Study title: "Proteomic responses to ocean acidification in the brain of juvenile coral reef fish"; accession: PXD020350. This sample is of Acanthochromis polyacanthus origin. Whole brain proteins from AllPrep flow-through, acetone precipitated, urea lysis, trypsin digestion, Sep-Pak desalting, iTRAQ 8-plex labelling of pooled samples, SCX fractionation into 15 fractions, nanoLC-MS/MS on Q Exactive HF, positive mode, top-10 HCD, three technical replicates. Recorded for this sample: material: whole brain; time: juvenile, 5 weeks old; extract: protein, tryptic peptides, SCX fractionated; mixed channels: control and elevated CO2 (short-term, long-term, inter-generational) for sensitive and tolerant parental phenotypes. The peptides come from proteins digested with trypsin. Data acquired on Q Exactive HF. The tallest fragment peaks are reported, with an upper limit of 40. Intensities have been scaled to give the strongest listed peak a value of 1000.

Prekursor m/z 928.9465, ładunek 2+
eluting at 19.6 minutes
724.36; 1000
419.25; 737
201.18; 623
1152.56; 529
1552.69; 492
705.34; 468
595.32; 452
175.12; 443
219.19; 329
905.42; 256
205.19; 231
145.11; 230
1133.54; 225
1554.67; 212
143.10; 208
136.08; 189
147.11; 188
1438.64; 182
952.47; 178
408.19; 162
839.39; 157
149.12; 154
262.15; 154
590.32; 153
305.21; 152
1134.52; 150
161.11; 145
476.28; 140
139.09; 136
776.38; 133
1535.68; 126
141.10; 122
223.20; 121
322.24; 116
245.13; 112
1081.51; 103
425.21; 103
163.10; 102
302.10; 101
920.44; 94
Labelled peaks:
136.08: imm(Y)
175.12: y1
245.13: y2-NH3
262.15: y2
302.10: int. DEG
305.21: cleaved tag
408.19: y3-NH3
419.25: b1
425.21: y3
476.28: b2
590.32: b3
595.32: y5
705.34: b4
724.36: y6
776.38: b5
839.39: y7
905.42: b6
920.44: prec-NH3++
952.47: y8
1081.51: y9
1133.54: b8
1134.52: y10-H2O
1152.56: y10
1438.64: y13
Best hit: [iTRAQ8plex]-NGNDAEIDEGLYSR (prob. 99%)
Formula: C70[13C]7H121N22[15N]O30
Theoretical neutral mass: 1855.8855 Da
Error: -3.8 ppm
Bond coverage: 12 of 13
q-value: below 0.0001
Order taken from the database: G10-L11